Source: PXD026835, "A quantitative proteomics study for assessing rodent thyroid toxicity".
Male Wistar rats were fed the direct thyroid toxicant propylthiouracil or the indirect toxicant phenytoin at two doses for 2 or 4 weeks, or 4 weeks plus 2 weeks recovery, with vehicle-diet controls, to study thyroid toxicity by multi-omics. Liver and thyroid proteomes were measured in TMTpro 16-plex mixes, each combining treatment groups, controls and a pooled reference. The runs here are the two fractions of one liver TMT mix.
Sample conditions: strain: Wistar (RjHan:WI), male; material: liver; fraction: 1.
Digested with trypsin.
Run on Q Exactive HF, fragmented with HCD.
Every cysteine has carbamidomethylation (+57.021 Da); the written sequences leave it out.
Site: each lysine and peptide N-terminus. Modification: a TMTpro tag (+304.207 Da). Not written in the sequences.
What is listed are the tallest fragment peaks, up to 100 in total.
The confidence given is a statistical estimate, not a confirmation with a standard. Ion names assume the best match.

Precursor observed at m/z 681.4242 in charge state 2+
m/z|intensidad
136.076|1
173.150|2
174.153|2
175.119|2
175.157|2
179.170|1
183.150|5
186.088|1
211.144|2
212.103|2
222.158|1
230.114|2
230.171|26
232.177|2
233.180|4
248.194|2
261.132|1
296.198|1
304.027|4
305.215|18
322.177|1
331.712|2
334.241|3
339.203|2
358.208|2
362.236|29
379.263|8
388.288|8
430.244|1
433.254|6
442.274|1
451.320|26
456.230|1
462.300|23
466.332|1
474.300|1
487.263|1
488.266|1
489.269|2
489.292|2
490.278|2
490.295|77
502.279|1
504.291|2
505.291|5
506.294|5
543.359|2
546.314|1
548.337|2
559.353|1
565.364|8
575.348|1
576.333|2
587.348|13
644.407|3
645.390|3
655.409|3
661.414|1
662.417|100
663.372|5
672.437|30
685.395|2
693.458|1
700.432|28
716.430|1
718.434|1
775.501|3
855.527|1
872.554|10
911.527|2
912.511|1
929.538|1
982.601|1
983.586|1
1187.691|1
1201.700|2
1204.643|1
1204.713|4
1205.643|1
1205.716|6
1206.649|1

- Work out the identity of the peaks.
  * 451.320 = y1
* 565.364 = y2
* 662.417 = y3
* 775.501 = y4
* 872.554 = y5
* 362.236 = b1
* 490.295 = b2
* 587.348 = b3
* 700.432 = b4
* 911.527 = b6
* 548.337 = y2-NH3
* 644.407 = y3-H2O
* 645.390 = y3-NH3
* 855.527 = y5-NH3
* 983.586 = y6-NH3
* 334.241 = a1
* 462.300 = a2
* 559.353 = a3
* 672.437 = a4
* 183.150 = internal-PI-CO
* 211.144 = internal-PI
* 212.103 = internal-PN
* 339.203 = internal-QPI
* 305.215 = cleaved tag

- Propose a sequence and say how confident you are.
  1. GQPIPNK - secure